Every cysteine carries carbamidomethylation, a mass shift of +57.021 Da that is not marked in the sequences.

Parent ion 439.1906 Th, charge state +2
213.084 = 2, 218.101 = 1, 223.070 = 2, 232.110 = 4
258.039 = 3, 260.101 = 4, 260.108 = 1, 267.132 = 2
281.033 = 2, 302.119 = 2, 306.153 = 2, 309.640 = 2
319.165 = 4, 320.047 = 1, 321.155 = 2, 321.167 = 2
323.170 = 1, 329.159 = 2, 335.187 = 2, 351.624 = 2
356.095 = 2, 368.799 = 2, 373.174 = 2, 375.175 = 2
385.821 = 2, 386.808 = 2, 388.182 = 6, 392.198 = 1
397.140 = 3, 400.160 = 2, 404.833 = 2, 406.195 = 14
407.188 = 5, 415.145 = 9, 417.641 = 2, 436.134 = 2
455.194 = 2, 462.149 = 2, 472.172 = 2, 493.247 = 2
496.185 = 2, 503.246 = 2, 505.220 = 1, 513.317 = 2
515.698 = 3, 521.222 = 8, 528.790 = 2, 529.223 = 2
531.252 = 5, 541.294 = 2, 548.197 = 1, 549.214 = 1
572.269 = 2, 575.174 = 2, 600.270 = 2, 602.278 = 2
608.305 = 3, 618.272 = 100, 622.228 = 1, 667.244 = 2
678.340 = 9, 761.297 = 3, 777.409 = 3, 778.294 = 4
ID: VCPDSN(deam)GK
How sure: 0.90
Theoretical neutral mass: 876.3647 Da
Error: +2.2 ppm
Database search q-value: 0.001
Source protein: 17 kDa surface antigen (CCNA_01386, A0A0H3C987)
Location: 201-208
Taxon: Caulobacter vibrioides
Neutral mass: 876.367 Da
Order not fixed by the main ion series: N6-K8
Explained peaks: a_2 (232.11) | b_2 (260.11) | y_6(2+) (309.64) | y_3 (319.17) | a_3 (329.16) | y_4-18 (388.18) | y_4 (406.20) | int. PDSN(deam) (415.15) | int. PDSN(deam)G (472.17) | y_5 (521.22) | y_6-18 (600.27) | y_6 (618.27) | y_7 (778.29)

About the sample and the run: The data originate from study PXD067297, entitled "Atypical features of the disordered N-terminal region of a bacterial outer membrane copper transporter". Sample from Caulobacter vibrioides NA1000. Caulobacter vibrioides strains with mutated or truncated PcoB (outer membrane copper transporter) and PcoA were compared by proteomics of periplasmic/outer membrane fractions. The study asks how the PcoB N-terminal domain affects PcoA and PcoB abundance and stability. Experimental condition: strain: NA1000; medium: PYE. The proteins were cleaved with trypsin. Analysis was carried out on timsTOF Pro.